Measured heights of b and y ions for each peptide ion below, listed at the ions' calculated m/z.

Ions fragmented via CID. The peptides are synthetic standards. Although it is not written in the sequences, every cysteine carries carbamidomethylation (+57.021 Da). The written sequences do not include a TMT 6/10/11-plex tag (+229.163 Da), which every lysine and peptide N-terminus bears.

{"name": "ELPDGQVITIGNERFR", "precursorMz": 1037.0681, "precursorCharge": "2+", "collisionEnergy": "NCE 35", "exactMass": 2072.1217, "ions": [[684.377, 100.0, "b4"], [1389.760, 83.0, "y12"], [695.383, 56.0, "y12++"], [857.965, 50.0, "y15++"], [472.297, 20.0, "b2"], [359.213, 16.0, "b1"], [950.012, 13.0, "b15++"], [1081.609, 9.0, "b8"], [801.423, 8.0, "y14++"], [968.525, 8.0, "b7"], [992.527, 7.0, "y8"], [478.288, 6.0, "y3"], [721.374, 5.0, "y5"], [778.395, 5.0, "y6"], [869.457, 5.0, "b6"], [1595.848, 5.0, "b13"], [752.897, 4.0, "y13++"], [891.480, 4.0, "y7"], [1295.741, 4.0, "b10"], [876.478, 3.0, "b14++"], [1182.657, 3.0, "b9"], [1899.017, 3.0, "b15"], [322.187, 2.0, "y2"], [569.350, 2.0, "b3"], [741.398, 2.0, "b5"], [1105.611, 2.0, "y9"], [1204.680, 2.0, "y10"], [1466.805, 2.0, "b12"], [1601.839, 2.0, "y14"], [1714.923, 2.0, "y15"], [1751.949, 2.0, "b14"], [607.331, 1.0, "y4"], [666.873, 1.0, "y11++"], [1352.762, 1.0, "b11"]]}

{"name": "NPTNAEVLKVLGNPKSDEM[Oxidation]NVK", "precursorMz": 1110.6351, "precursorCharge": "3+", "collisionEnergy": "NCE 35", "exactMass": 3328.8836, "ions": [[905.035, 100.0, "b13++"], [1233.220, 85.7, "b17++"], [376.276, 57.1, "y1"], [713.427, 57.1, "b9++"], [819.503, 57.1, "b11++"], [1493.846, 57.1, "y21++"], [762.961, 42.8, "b10++"], [1067.524, 42.8, "y7"], [1068.589, 42.8, "b8"], [1297.741, 42.8, "b18++"], [761.421, 28.6, "y9++"], [846.953, 28.6, "y11++"], [856.436, 28.6, "b6"], [865.465, 28.6, "y5"], [955.505, 28.6, "b7"], [1132.191, 28.6, "b15++"], [1809.063, 28.6, "b13"], [344.213, 14.3, "b1"], [848.014, 14.3, "b12++"], [903.495, 14.3, "y12++"], [953.029, 14.3, "y13++"], [1175.707, 14.3, "b16++"], [1425.847, 14.3, "b9"], [1477.815, 14.3, "b21++"], [1521.835, 14.3, "y9"], [1637.999, 14.3, "b11"]]}

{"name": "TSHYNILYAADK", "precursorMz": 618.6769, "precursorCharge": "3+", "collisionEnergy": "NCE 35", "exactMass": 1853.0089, "ions": [[529.795, 100.0, "b7++"], [646.845, 66.0, "b9++"], [473.253, 53.0, "b6++"], [562.340, 43.0, "y3"], [633.377, 34.0, "y4"], [796.440, 34.0, "y5"], [682.364, 31.0, "b10++"], [491.303, 27.0, "y2"], [376.276, 17.0, "y1"], [416.711, 17.0, "b5++"], [739.878, 14.0, "b11++"], [611.327, 10.0, "b8++"], [909.524, 8.0, "y6"], [555.309, 4.0, "b3"], [568.829, 4.0, "y8++"], [650.361, 3.0, "y9++"], [359.690, 2.0, "b4++"], [718.372, 2.0, "b4"], [762.406, 2.0, "y11++"], [832.415, 2.0, "b5"], [945.499, 2.0, "b6"], [1058.583, 2.0, "b7"], [398.724, 1.0, "y5++"], [1022.608, 1.0, "y7"]]}

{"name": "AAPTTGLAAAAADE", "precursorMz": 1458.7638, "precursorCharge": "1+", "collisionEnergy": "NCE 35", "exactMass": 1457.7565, "ions": [[1311.711, 100.0, "b13"], [1054.609, 86.0, "b10"], [983.572, 81.0, "b9"], [1125.646, 75.0, "b11"], [912.535, 71.0, "b8"], [841.498, 50.0, "b7"], [1196.684, 44.0, "b12"], [728.414, 22.0, "b6"], [1087.527, 14.0, "y12"], [671.393, 13.0, "b5"], [570.345, 7.0, "b4"], [1158.564, 7.0, "y13"], [469.297, 1.0, "b3"]]}

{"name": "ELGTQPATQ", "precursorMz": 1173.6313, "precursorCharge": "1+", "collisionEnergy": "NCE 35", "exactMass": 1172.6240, "ions": [[758.425, 100.0, "b5"], [1027.562, 40.0, "b8"], [926.514, 24.0, "b7"], [630.366, 15.0, "b4"], [472.297, 9.0, "b2"], [529.318, 7.0, "b3"], [815.426, 6.0, "y8"], [359.213, 5.0, "b1"], [416.214, 4.0, "y4"], [855.477, 4.0, "b6"], [702.342, 1.0, "y7"]]}

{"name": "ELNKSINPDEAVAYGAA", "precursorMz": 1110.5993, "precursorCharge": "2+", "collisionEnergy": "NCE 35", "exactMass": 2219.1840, "ions": [[920.514, 100.0, "b13++"], [884.996, 72.0, "b12++"], [1030.630, 46.0, "b5"], [835.462, 45.0, "b11++"], [1002.046, 41.0, "b14++"], [1066.075, 39.0, "b16++"], [735.422, 35.0, "b9++"], [799.943, 25.0, "b10++"], [1257.757, 15.0, "b7"], [1143.714, 7.0, "b6"], [963.442, 6.0, "y10"], [943.598, 5.0, "b4"], [1598.879, 5.0, "b10"], [1469.836, 4.0, "b9"], [874.954, 3.0, "y15++"], [1077.485, 3.0, "y11"], [472.297, 2.0, "b2"], [931.497, 2.0, "y16++"], [1669.916, 2.0, "b11"], [1768.984, 2.0, "b12"], [359.213, 1.0, "b1"], [586.340, 1.0, "b3"], [817.933, 1.0, "y14++"], [1840.022, 1.0, "b13"]]}

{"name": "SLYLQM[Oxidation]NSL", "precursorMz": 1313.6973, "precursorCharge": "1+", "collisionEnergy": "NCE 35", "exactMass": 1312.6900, "ions": [[834.492, 100.0, "b5"], [706.434, 65.0, "b4"], [593.350, 52.0, "b3"], [1182.603, 52.0, "b8"], [1095.571, 39.0, "b7"], [981.528, 31.0, "b6"], [430.286, 14.0, "b2"], [997.502, 5.0, "y8"], [884.418, 4.0, "y7"], [608.271, 2.0, "y5"], [721.355, 2.0, "y6"]]}

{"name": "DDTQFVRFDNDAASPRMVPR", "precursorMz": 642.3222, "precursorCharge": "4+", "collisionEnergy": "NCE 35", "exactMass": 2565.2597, "ions": [[791.870, 100.0, "b11++"], [492.774, 94.0, "y9++"], [703.022, 53.0, "y18+++"], [677.335, 27.0, "b9++"], [607.309, 26.0, "y11++"], [738.357, 23.0, "y13++"], [626.653, 22.0, "y16+++"], [827.389, 21.0, "b12++"], [460.224, 19.0, "b2"], [689.330, 17.0, "b4"], [741.364, 14.0, "y19+++"], [765.706, 12.0, "b18+++"], [862.908, 10.0, "b13++"], [798.057, 9.0, "b19+++"], [732.683, 8.0, "b17+++"], [272.172, 7.0, "y2"], [546.288, 7.0, "b7++"], [836.399, 7.0, "b5"], [345.197, 6.0, "b1"], [906.424, 6.0, "b14++"], [502.281, 5.0, "y4"], [664.822, 5.0, "y12++"], [734.357, 5.0, "b10++"], [378.221, 4.0, "y6++"], [561.272, 4.0, "b3"], [755.435, 4.0, "y6"], [550.287, 3.0, "y10++"], [619.822, 3.0, "b8++"], [405.208, 2.0, "y11+++"], [421.737, 2.0, "y7++"], [457.255, 2.0, "y8++"], [577.630, 2.0, "y15+++"], [842.466, 2.0, "y7"], [935.467, 2.0, "b6"], [371.240, 1.0, "y3"], [443.551, 1.0, "y12+++"], [544.607, 1.0, "y14+++"], [658.382, 1.0, "y5"], [669.339, 1.0, "y17+++"], [1238.637, 1.0, "b8"]]}

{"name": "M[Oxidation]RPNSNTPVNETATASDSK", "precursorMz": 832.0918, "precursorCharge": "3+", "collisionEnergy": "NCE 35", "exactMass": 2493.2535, "ions": [[463.308, 100.0, "y2"], [665.367, 87.5, "y4"], [793.893, 81.2, "b12++"], [1016.484, 68.8, "b17++"], [736.404, 62.5, "y5"], [744.402, 43.8, "b4"], [915.454, 43.8, "b15++"], [879.936, 37.5, "b14++"], [908.489, 37.5, "y7"], [578.335, 31.2, "y3"], [678.848, 31.2, "b10++"], [743.370, 31.2, "b11++"], [1009.536, 31.2, "y8"], [837.452, 25.0, "y6"], [958.970, 25.0, "b16++"], [1138.579, 18.8, "y9"], [376.276, 12.5, "y1"], [523.766, 12.5, "b7++"], [621.827, 12.5, "b9++"], [724.875, 12.5, "y12++"], [1046.525, 12.5, "b7"], [1060.000, 12.5, "b18++"], [1252.622, 12.5, "y10"], [473.242, 6.2, "b6++"], [572.293, 6.2, "b8++"], [626.815, 6.2, "y10++"], [945.477, 6.2, "b6"], [981.484, 6.2, "y17++"]]}

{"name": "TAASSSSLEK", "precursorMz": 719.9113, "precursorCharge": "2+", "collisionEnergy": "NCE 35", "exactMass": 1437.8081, "ions": [[376.276, 100.0, "y1"], [705.434, 70.0, "y4"], [1063.547, 56.7, "b9"], [966.531, 53.3, "y7"], [473.292, 50.0, "b3"], [505.318, 46.7, "y2"], [1108.605, 38.3, "y9"], [618.402, 35.0, "y3"], [402.255, 33.3, "b2"], [879.498, 33.3, "y6"], [792.466, 30.0, "y5"], [560.324, 28.3, "b4"], [647.356, 28.3, "b5"], [1037.568, 28.3, "y8"], [331.218, 25.0, "b1"], [934.504, 25.0, "b8"], [734.388, 15.0, "b6"], [821.420, 15.0, "b7"], [519.287, 6.7, "y8++"], [554.806, 6.7, "y9++"], [483.769, 3.3, "y7++"]]}

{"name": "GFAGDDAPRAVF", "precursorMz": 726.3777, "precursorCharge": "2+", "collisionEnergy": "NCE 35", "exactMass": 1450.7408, "ions": [[660.383, 100.0, "y6"], [792.373, 83.0, "b6"], [677.346, 58.0, "b5"], [775.410, 41.0, "y7"], [643.838, 25.0, "b11++"], [863.410, 13.0, "b7"], [589.346, 8.0, "y5"], [594.304, 8.0, "b10++"], [562.319, 6.0, "b4"], [434.260, 5.0, "b2"], [505.297, 5.0, "b3"], [558.785, 5.0, "b9++"], [947.458, 3.0, "y9"], [1018.495, 3.0, "y10"], [287.192, 2.0, "b1"], [492.293, 2.0, "y4"], [890.437, 2.0, "y8"], [1165.564, 1.0, "y11"]]}